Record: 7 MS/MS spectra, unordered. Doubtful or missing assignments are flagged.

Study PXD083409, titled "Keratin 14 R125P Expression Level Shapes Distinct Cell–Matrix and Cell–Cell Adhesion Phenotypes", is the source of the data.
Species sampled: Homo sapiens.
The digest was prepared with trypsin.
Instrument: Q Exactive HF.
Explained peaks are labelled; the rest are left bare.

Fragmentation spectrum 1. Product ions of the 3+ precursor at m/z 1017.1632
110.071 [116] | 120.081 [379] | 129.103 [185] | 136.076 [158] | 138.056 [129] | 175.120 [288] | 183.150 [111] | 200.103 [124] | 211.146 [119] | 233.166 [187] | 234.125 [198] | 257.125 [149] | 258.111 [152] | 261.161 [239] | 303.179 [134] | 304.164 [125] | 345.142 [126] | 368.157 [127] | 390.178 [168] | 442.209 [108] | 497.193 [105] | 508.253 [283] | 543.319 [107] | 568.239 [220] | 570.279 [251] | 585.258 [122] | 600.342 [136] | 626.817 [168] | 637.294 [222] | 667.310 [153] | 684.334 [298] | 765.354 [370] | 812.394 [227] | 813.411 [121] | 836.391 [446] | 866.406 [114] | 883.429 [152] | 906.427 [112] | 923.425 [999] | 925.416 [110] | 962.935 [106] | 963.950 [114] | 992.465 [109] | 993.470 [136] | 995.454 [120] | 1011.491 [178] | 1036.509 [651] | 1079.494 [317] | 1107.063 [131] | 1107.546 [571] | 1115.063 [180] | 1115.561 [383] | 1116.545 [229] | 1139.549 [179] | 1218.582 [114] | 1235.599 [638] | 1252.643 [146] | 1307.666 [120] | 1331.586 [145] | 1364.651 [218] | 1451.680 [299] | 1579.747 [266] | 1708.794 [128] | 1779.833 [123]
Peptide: unassigned

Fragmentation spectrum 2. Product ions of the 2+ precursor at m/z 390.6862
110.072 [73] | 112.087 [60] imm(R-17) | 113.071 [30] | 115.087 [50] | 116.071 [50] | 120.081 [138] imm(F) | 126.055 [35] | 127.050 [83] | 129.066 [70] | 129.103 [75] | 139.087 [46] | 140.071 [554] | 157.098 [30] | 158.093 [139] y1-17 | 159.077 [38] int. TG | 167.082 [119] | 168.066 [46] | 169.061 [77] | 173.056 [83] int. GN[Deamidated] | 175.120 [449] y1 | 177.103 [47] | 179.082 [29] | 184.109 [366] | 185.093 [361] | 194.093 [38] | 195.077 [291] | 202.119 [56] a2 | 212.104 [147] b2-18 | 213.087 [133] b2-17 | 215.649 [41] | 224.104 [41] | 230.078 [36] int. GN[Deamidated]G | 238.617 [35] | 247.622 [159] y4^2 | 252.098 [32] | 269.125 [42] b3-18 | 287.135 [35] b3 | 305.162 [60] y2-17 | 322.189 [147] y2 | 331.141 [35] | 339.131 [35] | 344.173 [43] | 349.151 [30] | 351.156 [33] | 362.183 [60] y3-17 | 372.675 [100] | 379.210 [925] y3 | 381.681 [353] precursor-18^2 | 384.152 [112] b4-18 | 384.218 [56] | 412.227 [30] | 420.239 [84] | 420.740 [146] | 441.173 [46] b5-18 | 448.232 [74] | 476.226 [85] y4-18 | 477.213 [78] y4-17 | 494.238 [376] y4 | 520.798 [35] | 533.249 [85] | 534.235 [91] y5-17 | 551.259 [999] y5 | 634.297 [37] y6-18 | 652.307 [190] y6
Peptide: QTGN[Deamidated]GFR
Probability: 0.99

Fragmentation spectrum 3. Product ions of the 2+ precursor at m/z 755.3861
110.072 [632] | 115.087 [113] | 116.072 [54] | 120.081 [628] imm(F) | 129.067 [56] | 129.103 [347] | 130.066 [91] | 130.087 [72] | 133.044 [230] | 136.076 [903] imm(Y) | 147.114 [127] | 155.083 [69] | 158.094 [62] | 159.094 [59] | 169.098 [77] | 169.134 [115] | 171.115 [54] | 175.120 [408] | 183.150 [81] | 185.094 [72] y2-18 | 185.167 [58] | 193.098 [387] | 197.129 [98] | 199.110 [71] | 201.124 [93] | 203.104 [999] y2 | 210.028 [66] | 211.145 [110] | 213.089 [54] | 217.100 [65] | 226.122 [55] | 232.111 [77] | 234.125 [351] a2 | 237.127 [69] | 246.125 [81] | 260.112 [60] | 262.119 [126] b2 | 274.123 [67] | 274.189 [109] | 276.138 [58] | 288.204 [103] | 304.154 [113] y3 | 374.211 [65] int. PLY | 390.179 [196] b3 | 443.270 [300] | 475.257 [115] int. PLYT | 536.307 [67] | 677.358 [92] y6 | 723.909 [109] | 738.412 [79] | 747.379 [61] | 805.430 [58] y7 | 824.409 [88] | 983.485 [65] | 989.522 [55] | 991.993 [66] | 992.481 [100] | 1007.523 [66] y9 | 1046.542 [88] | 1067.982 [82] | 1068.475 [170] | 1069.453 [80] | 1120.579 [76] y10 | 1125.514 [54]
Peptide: NFQLDSKPLYTPS
Probability: 0.98
Termini: one end was not made by the enzyme

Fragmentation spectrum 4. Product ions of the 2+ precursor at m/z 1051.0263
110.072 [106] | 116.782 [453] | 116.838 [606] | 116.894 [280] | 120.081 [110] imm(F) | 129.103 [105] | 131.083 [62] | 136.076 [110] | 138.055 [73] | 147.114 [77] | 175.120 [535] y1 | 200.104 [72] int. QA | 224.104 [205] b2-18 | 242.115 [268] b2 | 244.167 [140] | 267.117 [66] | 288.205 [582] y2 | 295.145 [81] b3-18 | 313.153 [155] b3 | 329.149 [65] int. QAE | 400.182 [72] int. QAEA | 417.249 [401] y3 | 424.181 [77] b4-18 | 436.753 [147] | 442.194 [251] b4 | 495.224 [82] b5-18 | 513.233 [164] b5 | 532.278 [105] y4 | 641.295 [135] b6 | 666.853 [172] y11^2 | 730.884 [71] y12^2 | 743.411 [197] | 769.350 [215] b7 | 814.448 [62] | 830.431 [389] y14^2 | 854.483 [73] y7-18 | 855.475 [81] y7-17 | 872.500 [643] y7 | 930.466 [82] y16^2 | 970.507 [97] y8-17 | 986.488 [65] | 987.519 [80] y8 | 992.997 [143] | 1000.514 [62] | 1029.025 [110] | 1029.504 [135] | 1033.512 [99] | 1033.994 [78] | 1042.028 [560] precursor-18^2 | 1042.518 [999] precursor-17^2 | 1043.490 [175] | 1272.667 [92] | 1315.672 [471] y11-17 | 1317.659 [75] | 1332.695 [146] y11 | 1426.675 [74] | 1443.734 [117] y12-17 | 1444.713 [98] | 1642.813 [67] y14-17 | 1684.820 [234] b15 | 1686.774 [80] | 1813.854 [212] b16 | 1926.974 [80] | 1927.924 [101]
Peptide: [Acetyl]-AQAEAQQPTFDALRDELR
Probability: 0.85
Runners-up: other 0.15

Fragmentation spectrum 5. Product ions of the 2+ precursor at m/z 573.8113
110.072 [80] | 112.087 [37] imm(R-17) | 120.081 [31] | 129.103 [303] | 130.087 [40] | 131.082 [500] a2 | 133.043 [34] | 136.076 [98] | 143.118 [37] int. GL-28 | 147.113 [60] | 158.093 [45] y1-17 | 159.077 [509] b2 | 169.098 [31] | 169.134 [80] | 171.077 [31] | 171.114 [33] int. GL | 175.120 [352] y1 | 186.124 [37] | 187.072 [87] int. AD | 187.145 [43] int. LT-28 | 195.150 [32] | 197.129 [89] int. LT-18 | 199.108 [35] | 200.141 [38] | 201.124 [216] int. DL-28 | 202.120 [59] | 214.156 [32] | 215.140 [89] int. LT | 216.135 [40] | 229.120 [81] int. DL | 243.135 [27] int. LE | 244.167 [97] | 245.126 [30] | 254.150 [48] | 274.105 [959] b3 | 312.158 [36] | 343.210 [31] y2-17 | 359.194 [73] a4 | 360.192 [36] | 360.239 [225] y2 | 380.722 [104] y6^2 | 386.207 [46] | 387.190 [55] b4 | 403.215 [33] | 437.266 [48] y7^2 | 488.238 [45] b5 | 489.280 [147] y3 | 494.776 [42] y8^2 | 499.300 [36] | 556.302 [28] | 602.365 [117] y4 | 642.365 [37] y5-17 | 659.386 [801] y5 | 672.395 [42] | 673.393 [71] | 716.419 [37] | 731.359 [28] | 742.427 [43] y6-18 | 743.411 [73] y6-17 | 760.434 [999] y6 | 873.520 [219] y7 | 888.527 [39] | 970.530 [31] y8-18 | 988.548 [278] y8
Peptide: SADLTGLEK[Carbamidomethyl]R
Probability: 0.75
Runners-up: other 0.25

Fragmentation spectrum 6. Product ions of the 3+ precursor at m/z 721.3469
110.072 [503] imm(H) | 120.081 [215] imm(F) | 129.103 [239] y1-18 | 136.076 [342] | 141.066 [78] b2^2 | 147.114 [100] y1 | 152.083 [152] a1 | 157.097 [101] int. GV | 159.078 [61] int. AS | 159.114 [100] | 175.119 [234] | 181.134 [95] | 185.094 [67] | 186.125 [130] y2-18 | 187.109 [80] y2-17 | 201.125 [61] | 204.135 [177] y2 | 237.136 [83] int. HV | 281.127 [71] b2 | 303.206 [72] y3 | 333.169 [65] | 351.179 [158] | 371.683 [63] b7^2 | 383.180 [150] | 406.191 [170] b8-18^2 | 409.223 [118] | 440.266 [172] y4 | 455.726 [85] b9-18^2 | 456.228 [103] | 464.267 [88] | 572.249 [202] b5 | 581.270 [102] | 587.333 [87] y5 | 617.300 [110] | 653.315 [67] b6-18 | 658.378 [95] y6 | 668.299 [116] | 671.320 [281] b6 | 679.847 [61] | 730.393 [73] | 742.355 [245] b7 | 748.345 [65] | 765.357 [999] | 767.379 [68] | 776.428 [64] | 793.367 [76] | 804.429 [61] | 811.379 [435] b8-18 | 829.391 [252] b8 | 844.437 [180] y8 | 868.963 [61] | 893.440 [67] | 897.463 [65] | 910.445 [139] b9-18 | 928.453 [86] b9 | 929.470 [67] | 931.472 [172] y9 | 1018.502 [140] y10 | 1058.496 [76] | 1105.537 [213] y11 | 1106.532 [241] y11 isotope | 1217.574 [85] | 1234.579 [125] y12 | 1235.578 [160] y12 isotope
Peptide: [Acetyl]-HTFSGVASVESSSGEAFHVGK
Probability: 0.80
Runners-up: other 0.20

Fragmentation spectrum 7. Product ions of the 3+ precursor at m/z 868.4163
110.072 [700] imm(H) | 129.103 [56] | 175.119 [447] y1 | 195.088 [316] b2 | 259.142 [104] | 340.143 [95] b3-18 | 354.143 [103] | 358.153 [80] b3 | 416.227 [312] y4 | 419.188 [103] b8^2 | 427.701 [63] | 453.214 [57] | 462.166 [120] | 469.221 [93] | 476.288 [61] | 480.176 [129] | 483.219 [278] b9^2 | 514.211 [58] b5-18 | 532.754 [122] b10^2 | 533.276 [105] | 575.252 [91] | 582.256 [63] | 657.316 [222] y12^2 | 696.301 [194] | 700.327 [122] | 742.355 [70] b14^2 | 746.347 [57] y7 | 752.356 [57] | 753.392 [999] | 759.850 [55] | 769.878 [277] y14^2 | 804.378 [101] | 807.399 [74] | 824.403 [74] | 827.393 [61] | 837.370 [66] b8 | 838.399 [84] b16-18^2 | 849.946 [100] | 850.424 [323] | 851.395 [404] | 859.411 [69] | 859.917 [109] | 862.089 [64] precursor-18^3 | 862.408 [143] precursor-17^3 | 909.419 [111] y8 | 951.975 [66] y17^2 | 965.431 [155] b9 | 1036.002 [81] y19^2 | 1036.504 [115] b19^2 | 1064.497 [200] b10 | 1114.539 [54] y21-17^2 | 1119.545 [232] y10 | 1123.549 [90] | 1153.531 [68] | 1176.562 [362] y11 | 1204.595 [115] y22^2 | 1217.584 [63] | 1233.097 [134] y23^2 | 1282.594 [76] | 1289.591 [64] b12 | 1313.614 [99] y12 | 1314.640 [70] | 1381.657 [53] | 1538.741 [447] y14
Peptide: HGYSSPAHQVPQHGPLYQSDSGPR with an M+1 precursor
Probability: 0.99